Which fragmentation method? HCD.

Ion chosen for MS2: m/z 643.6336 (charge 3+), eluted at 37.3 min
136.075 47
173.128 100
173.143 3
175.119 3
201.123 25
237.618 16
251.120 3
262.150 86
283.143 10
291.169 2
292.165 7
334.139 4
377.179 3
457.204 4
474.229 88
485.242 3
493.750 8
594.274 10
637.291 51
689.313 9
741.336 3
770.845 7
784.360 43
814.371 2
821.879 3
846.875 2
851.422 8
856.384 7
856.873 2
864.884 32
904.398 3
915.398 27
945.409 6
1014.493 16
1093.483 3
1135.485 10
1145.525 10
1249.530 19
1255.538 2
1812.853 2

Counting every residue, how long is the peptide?
Length: 16 residues.

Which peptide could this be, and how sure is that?
SLSTYKNGYMFYPDSR 99%

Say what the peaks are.
136.08 → immonium Y
173.13 → a2
175.12 → y1
201.12 → b2
237.62 → y4^2+
262.15 → y2
292.17 → internal-YK
377.18 → y3
457.20 → y4-NH3
474.23 → y4
637.29 → y5
689.31 → y11^2+
770.85 → y12^2+
784.36 → y6
851.42 → b8
864.88 → y14^2+
915.40 → y7
1014.49 → b9
1135.49 → y9
1145.53 → b10
1249.53 → y10

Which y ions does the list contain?
y1, y2, y3, y4, y5, y6, y7, y9, y10, y11, y12 and y14.

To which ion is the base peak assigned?
m/z 173.128, ion a2, the first 2 residues (SL), charge 1+, minus CO.